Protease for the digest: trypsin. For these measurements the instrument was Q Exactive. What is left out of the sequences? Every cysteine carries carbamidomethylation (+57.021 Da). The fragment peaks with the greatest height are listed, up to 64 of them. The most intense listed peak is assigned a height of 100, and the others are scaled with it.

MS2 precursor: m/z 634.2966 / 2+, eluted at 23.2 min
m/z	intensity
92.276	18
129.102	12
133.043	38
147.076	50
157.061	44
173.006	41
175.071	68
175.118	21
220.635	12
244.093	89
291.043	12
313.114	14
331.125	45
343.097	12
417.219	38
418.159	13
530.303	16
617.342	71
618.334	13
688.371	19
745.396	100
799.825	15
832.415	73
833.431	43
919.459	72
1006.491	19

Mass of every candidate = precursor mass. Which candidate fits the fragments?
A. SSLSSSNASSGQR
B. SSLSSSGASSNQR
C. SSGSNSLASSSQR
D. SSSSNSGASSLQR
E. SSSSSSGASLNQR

Answer E: SSSSSSGASLNQR.

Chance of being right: 0.99
Peaks accounted for: {"175.118": "y1", "417.219": "y3", "530.303": "y4", "617.342": "y5", "688.371": "y6", "745.396": "y7", "832.415": "y8", "919.459": "y9", "1006.491": "y10", "175.071": "b2", "157.061": "b2-H2O", "244.093": "b3-H2O", "331.125": "b4-H2O", "418.159": "b5-H2O", "147.076": "a2"}